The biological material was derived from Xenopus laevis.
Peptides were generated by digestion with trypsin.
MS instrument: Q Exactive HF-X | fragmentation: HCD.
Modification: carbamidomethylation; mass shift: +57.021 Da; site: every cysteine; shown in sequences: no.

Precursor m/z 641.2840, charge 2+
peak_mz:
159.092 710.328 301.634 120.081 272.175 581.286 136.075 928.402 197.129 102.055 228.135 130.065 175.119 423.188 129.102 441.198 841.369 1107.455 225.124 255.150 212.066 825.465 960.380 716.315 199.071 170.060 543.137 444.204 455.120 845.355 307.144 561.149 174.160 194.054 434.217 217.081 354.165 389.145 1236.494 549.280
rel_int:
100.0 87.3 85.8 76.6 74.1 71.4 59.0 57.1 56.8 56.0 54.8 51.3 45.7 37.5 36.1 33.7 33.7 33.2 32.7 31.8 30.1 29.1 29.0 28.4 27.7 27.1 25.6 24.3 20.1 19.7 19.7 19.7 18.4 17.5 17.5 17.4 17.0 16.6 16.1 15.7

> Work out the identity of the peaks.
175.119: y1
434.217: y3
581.286: y4
710.328: y5
841.369: y6
928.402: y7
225.124: b2
354.165: b3
441.198: b4
1107.455: b9
423.188: b4-H2O
197.129: a2
102.055: immonium E
120.081: immonium F

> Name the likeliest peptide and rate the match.
[-17.0265]-QIESMEFQMR
Certainty: secure, 99%

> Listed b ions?
b2, b3, b4 and b9.

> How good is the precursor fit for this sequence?
The theoretical value, m/z 641.2837, yields a relative error of +0.4 ppm.

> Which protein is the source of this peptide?
Apolipoprotein A-IV (apoa4.L, Q5XHD2), residues 237 to 246; the same sequence is also encoded elsewhere (other genes: 3).